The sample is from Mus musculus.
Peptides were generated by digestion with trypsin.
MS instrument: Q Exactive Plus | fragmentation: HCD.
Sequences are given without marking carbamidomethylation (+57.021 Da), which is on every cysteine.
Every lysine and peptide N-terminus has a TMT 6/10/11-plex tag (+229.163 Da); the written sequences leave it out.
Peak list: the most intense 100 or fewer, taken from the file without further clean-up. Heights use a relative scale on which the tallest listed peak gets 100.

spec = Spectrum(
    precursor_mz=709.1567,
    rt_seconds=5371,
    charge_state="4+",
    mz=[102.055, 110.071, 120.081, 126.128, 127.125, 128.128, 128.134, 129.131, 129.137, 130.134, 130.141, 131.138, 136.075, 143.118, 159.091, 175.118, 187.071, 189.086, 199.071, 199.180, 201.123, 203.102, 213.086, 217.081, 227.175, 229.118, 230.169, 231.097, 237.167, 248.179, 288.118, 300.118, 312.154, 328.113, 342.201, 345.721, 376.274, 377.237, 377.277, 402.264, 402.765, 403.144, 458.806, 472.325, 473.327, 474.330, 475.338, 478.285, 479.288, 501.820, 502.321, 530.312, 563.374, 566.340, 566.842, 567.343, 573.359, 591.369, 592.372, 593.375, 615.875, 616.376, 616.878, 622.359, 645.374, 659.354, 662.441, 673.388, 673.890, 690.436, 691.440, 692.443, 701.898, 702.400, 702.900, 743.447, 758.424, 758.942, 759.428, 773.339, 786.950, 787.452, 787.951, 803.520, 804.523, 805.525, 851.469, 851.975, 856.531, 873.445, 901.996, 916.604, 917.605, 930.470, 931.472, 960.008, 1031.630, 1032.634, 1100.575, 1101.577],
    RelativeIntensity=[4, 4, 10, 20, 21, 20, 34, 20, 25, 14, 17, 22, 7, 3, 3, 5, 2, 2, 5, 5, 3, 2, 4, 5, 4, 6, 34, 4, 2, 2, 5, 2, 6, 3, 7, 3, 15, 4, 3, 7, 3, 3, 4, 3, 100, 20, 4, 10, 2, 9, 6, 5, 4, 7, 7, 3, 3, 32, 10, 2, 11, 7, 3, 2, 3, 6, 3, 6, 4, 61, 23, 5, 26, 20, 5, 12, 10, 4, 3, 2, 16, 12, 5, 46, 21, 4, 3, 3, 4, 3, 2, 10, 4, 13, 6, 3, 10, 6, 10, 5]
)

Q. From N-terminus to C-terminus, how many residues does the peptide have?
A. A total of 20 residues.

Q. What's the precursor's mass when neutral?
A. A neutral mass of 2832.598 Da follows from (m/z − 1.00728) × 4.

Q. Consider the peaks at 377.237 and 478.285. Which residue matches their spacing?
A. It works out to 101.048, which fits threonine (T) (residue mass 101.048).

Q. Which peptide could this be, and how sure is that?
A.
#1 FTLVLLDTEGLGDVEKGDPK	99%

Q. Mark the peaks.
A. y1 at 376.274, y2 at 473.327, y2 2+ at 237.167, y4 at 645.374, y5 2+ at 501.820, y6 2+ at 566.340, y7 2+ at 615.875, y8 2+ at 673.388, y9 2+ at 701.898, y11 2+ at 786.950, y12 2+ at 851.469, y13 2+ at 901.996, b1 at 377.237, b2 at 478.285, b3 at 591.369, b4 at 690.436, b5 at 803.520, b6 at 916.604, b7 at 1031.630, b3-H2O at 573.359, a3 at 563.374, a4 at 662.441, int EG at 187.071, int DT-CO at 189.086, int DT-H2O at 199.071, int LL-CO at 199.180, int LD-CO at 201.123, int TE-CO at 203.102, int DP at 213.086, int DT at 217.081, int LL at 227.175, int LD at 229.118, int TE at 231.097, int TEG at 288.118, int LLD at 342.201, int DTEG at 403.144, int KGD at 530.312, int EKGD at 659.354, imm. E at 102.055, imm. F at 120.081, whole tag at 230.169, reporter ion at 126.128, reporter ion at 127.125, reporter ion at 128.128, reporter ion at 128.134, reporter ion at 129.131, reporter ion at 129.137, reporter ion at 130.134, reporter ion at 130.141, reporter ion at 131.138, y1 isotope at 377.277, y2 isotope at 474.330, y2 2nd isotope at 475.338, b2 isotope at 479.288, y5 2+ isotope at 502.321, y6 2+ isotope at 566.842, y6 2+ 2nd isotope at 567.343, b3 isotope at 592.372, b3 2nd isotope at 593.375, y7 2+ isotope at 616.376, y7 2+ 2nd isotope at 616.878, y8 2+ isotope at 673.890, b4 isotope at 691.440, b4 2nd isotope at 692.443, y9 2+ isotope at 702.400, y9 2+ 2nd isotope at 702.900, y11 2+ isotope at 787.452, y11 2+ 2nd isotope at 787.951, b5 isotope at 804.523, b5 2nd isotope at 805.525, y12 2+ isotope at 851.975, b6 isotope at 917.605, b7 isotope at 1032.634